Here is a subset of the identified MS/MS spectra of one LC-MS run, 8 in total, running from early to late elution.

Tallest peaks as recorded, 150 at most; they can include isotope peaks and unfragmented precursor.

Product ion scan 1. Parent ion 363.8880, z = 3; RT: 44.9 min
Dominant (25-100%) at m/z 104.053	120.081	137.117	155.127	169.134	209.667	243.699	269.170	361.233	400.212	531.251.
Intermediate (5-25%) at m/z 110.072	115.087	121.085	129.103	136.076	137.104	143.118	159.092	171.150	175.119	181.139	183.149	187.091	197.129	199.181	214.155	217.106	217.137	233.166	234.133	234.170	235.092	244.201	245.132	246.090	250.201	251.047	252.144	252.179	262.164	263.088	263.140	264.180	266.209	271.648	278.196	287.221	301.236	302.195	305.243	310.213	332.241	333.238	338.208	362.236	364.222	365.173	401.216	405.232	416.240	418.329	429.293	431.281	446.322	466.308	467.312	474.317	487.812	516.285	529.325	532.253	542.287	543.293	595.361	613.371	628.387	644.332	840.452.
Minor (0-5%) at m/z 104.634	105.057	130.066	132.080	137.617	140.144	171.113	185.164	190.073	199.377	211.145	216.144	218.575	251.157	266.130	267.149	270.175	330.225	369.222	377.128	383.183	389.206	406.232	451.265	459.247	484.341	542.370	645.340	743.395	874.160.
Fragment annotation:
imm(M) 104.053
imm(M) isotope 105.057
y1-H2O 137.117
y1 155.127
b2 250.201
y2-H2O 251.157
y2-NH3 252.144
y4^2 266.130
y2 269.170
y2 isotope 270.175
int PVL 310.213
b3-NH3 330.225
int K[Label:13C(6)15N(2)]PV 333.238
y3-NH3 383.183
y3 400.212
y3 isotope 401.216
a4 418.329
b4-NH3 429.293
b4 446.322
y4 531.251
y4 isotope 532.253
y5 644.332
y5 isotope 645.340
y6 743.395
y7 840.452
Possible identities:
1) IK[Label:13C(6)15N(2)]PVLMMNK[Label:13C(6)15N(2)], confident, 99%

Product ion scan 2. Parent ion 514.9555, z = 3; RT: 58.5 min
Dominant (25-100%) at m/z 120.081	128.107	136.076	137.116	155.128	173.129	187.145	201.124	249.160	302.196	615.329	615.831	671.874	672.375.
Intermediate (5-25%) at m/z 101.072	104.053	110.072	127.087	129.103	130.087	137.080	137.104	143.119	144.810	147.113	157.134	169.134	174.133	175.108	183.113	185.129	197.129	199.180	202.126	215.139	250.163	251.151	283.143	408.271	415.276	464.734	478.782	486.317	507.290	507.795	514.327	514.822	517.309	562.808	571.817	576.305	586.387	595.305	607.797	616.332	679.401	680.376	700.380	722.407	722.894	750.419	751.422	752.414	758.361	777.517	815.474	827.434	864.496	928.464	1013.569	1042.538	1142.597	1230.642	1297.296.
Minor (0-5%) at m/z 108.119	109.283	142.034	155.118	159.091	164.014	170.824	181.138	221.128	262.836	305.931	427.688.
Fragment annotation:
imm(H) 110.072
imm(F) 120.081
y1-H2O 137.116
y1 155.128
a2 173.129
a2 isotope 174.133
b2-H2O 183.113
b2 201.124
b2 isotope 202.126
y2 302.196
y3 415.276
y8^2 478.782
y4 486.317
y9^2 507.290
y9^2 isotope 507.795
y10-H2O^2 562.808
y10^2 571.817
y11^2 615.329
y11^2 isotope 615.831
y11^2 2nd isotope 616.332
y12^2 671.874
y12^2 isotope 672.375
y9 1013.569
Possible identities:
1) VTLSEGPHHVALFK[Label:13C(6)15N(2)], confident, 99%

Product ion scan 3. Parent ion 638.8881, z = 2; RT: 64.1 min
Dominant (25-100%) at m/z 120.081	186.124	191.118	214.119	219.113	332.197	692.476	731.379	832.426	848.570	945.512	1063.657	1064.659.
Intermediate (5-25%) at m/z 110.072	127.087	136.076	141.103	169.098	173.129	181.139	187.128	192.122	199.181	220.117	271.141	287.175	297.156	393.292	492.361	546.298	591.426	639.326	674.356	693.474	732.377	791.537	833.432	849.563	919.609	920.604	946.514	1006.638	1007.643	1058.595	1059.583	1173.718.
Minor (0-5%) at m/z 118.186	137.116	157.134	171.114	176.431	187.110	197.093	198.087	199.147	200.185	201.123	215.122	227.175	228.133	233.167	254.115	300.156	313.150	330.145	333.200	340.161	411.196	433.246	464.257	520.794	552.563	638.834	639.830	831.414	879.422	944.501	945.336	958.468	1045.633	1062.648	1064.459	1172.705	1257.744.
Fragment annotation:
int VT-CO 173.129
y1 181.139
a2 186.124
a2 isotope 187.128
b2-NH3 197.093
int VV 199.147
int VT 201.123
b2 214.119
b2 isotope 215.122
int AGV 228.133
b3-NH3 254.115
b3 271.141
b4-H2O 340.161
y3 393.292
b5-H2O 411.196
y4 492.361
y5 591.426
y6 692.476
y6 isotope 693.474
y7 791.537
y8 848.570
y9 919.609
y9 isotope 920.604
y10 1006.638
y10 isotope 1007.643
y11 1063.657
y11 isotope 1064.659
Possible identities:
1) NVGSAGVTVVIVR[Label:13C(6)], confident, 99%

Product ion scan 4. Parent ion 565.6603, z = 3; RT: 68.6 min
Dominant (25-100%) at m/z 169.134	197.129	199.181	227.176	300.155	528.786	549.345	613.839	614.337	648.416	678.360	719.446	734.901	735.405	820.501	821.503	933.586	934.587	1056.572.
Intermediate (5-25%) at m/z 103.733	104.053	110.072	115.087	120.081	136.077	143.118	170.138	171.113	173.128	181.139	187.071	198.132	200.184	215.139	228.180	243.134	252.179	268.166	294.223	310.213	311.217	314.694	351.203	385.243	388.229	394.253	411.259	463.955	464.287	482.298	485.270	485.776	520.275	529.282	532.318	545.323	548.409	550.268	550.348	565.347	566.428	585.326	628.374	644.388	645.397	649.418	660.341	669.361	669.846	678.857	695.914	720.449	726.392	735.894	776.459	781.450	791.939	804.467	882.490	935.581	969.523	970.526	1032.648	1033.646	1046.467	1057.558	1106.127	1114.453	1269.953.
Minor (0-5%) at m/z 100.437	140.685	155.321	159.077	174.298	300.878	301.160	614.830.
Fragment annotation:
imm(H) 110.072
int GI-CO 143.118
int EG-CO 159.077
int GI 171.113
y1 181.139
int EG 187.071
a2 199.181
a2 isotope 200.184
int LE-CO 215.139
b2 227.176
b2 isotope 228.180
int LE 243.134
y2 294.223
int LEG 300.155
int LEG isotope 301.160
y8^2 485.270
y8^2 isotope 485.776
y9-NH3^2 520.275
y9^2 528.786
y4 545.323
y10^2 585.326
y11^2 613.839
y11^2 isotope 614.337
y5 644.388
y5 isotope 645.397
y12-H2O^2 669.361
y12-NH3^2 669.846
y12^2 678.360
y12^2 isotope 678.857
y13-NH3^2 726.392
y13^2 734.901
y13^2 isotope 735.405
y6 781.450
y7 882.490
y8 969.523
y8 isotope 970.526
y9 1056.572
Possible identities:
1) LLLEGISSTHVNHLR[Label:13C(6)], confident, 99%

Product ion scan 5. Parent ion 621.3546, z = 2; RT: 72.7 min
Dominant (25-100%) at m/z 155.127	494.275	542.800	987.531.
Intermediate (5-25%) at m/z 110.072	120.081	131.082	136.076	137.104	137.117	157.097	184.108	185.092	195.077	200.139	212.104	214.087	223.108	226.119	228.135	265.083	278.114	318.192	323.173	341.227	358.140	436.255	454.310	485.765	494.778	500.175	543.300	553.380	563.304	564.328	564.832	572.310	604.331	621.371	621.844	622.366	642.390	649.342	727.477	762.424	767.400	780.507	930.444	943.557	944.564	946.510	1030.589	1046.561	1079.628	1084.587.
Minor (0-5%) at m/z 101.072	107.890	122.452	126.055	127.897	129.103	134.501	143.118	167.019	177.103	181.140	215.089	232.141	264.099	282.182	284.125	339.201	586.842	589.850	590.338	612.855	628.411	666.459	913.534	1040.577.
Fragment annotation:
imm(Y) 136.076
y1-H2O 137.117
y1 155.127
a2 184.108
b2-NH3 195.077
b2 212.104
y3 341.227
y4 454.310
y5 553.380
y10^2 564.328
y10^2 isotope 564.832
y6 666.459
y7 780.507
y8 943.557
y8 isotope 944.564
y9 1030.589
Possible identities:
1) NPSYNLVISVK[Label:13C(6)15N(2)], confident, 99%

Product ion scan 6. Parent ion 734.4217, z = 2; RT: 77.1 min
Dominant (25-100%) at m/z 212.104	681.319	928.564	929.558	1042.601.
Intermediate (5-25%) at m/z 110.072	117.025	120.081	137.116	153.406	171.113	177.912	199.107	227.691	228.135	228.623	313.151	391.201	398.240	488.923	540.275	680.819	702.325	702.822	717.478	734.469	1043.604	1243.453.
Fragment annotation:
a2 171.113
b2 199.107
int PN 212.104
int NL 228.135
b3 313.151
b5 540.275
y6 717.478
y8 928.564
y9 1042.601
y9 isotope 1043.604
Possible identities:
1) TPNLNPNPLINVR[Label:13C(6)], probable, 85%
2) other, unlikely, 15%

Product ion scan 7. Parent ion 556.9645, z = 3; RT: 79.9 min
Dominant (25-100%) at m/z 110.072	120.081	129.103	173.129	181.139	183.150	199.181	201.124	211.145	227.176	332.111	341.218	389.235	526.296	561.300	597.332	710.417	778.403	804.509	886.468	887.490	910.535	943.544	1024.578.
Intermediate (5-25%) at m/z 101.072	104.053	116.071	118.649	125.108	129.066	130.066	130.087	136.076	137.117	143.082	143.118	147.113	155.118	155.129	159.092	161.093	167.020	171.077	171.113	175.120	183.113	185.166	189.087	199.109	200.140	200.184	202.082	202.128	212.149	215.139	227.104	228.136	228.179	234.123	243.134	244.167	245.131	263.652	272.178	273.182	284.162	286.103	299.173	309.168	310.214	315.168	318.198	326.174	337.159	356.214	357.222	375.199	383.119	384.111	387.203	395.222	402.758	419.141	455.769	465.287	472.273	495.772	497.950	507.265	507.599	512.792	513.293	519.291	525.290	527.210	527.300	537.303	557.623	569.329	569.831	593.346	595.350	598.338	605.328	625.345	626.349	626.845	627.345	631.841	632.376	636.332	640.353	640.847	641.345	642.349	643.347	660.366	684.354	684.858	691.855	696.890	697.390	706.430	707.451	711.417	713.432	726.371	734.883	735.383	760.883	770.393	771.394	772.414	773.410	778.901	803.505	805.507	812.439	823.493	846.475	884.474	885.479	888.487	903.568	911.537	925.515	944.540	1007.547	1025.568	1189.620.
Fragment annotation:
imm(H) 110.072
a2 173.129
y1 181.139
b2-H2O 183.113
b2 201.124
b2 isotope 202.128
y4^2 263.652
b3-H2O 284.162
y5^2 299.173
int LNS 315.168
y2 318.198
int TDD 332.111
y3 389.235
int STDD 419.141
y8^2 455.769
y9^2 512.792
y9^2 isotope 513.293
y4 526.296
y4 isotope 527.300
y10^2 569.329
y10^2 isotope 569.831
y5 597.332
y5 isotope 598.338
y11^2 626.845
y11^2 isotope 627.345
y12^2 684.354
y12^2 isotope 684.858
y6 710.417
y6 isotope 711.417
y13-NH3^2 726.371
y13^2 734.883
y13^2 isotope 735.383
y14^2 778.403
y14^2 isotope 778.901
y7 823.493
y8 910.535
y8 isotope 911.537
y9-NH3 1007.547
y9 1024.578
Possible identities:
1) LSTDDLNSLIAHAHR[Label:13C(6)], confident, 99%

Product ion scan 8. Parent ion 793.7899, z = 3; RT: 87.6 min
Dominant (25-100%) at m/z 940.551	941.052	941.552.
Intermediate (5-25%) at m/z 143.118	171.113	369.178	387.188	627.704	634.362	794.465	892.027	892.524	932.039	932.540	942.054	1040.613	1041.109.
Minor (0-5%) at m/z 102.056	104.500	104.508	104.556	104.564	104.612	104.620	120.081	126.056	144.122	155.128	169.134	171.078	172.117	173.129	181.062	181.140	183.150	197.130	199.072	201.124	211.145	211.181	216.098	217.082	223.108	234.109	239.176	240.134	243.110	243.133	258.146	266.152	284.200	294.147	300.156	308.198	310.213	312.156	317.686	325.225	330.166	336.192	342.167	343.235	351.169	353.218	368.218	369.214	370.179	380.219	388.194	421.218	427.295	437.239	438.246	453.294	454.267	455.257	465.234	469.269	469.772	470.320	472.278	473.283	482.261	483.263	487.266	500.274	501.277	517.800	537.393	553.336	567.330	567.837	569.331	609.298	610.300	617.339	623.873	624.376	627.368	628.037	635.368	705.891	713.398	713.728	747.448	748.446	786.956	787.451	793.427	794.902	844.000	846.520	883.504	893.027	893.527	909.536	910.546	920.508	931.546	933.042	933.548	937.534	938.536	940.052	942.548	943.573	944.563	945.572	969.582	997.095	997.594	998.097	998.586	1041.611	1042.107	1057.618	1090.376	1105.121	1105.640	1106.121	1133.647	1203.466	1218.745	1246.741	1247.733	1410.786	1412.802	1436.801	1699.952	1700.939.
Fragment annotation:
imm(E) 102.056
a2 143.118
a2 isotope 144.122
int PV-CO 169.134
b2 171.113
b2 isotope 172.117
int SL-CO 173.129
y1 181.140
int LP-CO 183.150
int PV 197.130
int ES-H2O 199.072
int SL 201.124
int LP 211.145
int ES 217.082
int QN 243.110
int LE 243.133
b3 300.156
int LPP 308.198
int PVL 310.213
int LES-H2O 312.156
y6^2 317.686
int LES 330.166
b4-H2O 369.178
b4-H2O isotope 370.179
b4 387.188
b4 isotope 388.194
y4-NH3 421.218
int PPLR[Label:13C(6)] 470.320
a5 472.278
a5 isotope 473.283
b5-H2O 482.261
b5-H2O isotope 483.263
b5 500.274
b5 isotope 501.277
y6-NH3 617.339
y6 634.362
y6 isotope 635.368
y13^2 705.891
y7 747.448
y7 isotope 748.446
y14^2 786.956
y14^2 isotope 787.451
y8 846.520
y16-NH3^2 883.504
y16^2 892.027
y16^2 isotope 892.524
y16^2 2nd isotope 893.027
y16^2 3rd isotope 893.527
y17-H2O^2 931.546
y17-NH3^2 932.039
y17-NH3^2 isotope 932.540
y17-NH3^2 2nd isotope 933.042
y17-NH3^2 3rd isotope 933.548
y17^2 940.551
y17^2 isotope 941.052
y17^2 2nd isotope 941.552
y17^2 3rd isotope 942.054
y9 943.573
b9 969.582
y18^2 997.095
y18^2 isotope 997.594
y18^2 2nd isotope 998.097
y19^2 1040.613
y19^2 isotope 1041.109
y19^2 2nd isotope 1041.611
y19^2 3rd isotope 1042.107
y10 1057.618
y20^2 1105.121
y13 1410.786
b13 1436.801
Possible identities:
1) GLESLPPLR[Label:13C(6)]PQQNPVLPVAGER[Label:13C(6)], probable, 90%

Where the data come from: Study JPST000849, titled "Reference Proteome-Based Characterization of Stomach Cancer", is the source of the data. Sample from Homo sapiens. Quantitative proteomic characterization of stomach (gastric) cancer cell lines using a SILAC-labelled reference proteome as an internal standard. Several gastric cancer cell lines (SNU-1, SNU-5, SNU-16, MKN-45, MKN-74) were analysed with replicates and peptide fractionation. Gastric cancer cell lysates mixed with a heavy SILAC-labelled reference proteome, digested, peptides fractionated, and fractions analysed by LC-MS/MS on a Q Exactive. Conditions of this sample: strain: SNU-1; material: cells; health: stomach cancer; fraction: fraction 7. Digestion of the proteins employed trypsin. Mass spectrometer Q Exactive, fragmentation HCD.